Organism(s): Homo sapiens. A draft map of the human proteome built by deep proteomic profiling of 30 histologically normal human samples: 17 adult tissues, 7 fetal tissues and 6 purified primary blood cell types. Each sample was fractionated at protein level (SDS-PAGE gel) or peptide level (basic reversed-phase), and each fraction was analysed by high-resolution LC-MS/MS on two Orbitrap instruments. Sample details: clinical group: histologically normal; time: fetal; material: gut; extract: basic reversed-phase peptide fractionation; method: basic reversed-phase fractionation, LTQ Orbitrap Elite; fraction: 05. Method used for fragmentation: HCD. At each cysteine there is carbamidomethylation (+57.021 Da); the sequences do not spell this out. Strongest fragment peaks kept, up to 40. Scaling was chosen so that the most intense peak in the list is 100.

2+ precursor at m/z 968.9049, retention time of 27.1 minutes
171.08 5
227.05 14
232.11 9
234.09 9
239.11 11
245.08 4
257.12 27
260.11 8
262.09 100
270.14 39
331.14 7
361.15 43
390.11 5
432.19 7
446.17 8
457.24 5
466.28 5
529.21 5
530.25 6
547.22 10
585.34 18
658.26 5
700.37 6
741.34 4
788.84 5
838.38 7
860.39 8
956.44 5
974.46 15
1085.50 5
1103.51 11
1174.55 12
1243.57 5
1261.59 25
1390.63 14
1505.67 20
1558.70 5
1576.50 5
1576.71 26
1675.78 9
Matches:
* TCVADESAENCDKSLHT (0.99)
Modified residues: only the fixed ones
Calculated monoisotopic mass: 1935.7939 Da
Mass error: +0.7 ppm
Intensity explained: 55%
From protein: Albumin (ALB, P02768)
Location: 76-92
Protein's organism: Homo sapiens
Order not shown by the fragments: T1-C2, E6-N10, C11-D12, S14-L15, H16-T17
Identified fragments:
int CV-CO 232.11
a2 234.09
y2-H2O 239.11
int DE 245.08
y2 257.12
int CV 260.11
b2 262.09
int CVA 331.14
b3 361.15
int NCD 390.11
b4 432.19
int CVAD 446.17
y4 457.24
int KSLH 466.28
b5-H2O 529.21
b5 547.22
y5 585.34
b6-H2O 658.26
y7 860.39